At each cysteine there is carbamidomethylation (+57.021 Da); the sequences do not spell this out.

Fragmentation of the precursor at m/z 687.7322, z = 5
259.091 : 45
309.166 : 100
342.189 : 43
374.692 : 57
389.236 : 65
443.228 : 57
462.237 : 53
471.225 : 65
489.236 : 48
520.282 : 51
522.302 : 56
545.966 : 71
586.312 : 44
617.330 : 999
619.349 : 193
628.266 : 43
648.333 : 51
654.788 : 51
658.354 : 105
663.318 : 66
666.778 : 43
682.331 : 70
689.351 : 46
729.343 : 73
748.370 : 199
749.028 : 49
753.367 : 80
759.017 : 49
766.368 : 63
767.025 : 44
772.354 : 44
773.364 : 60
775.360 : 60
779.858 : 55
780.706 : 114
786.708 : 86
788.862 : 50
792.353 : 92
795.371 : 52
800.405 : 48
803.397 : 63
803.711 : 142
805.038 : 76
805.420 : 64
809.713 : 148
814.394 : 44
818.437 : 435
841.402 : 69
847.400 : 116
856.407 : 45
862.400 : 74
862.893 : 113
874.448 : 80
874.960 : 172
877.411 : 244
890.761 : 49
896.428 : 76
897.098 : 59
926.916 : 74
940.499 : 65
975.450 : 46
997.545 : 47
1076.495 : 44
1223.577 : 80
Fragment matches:
389.24	y3 +LEK
520.28	y4 +M
617.33	y5 +P
309.17	y5++
748.37	y6 +M
374.69	y6++
877.41	y7 +E
462.24	b4
663.32	b6 +NS
792.35	b7 +E
729.34	b19+++
786.71	b21+++ +AT
896.43	b24+++ +SLE
471.23	LEMP internal
Interpretation: KEGFNSEEASEVIHKEIEEATSLEMPMLEK [probable, 90%]
PTMs: none
Theoretical neutral mass: 3433.6269 Da
Precursor error: -0.7 ppm
Share of listed intensity explained: 37%
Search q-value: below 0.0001
Observed mass: 3433.625 Da
Residues the ladder does not order: K1-F4, N5-S6, E8-E19, A20-T21, S22-L23, L28-K30

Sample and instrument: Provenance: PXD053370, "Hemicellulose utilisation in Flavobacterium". The sample material stems from Flavobacterium sp. F52. Sample conditions: strain: DSM2064 (UW101); material: whole cells; medium: minimal A medium with xyloglucan. Peptides were generated by digestion with trypsin. Acquired on Orbitrap Fusion.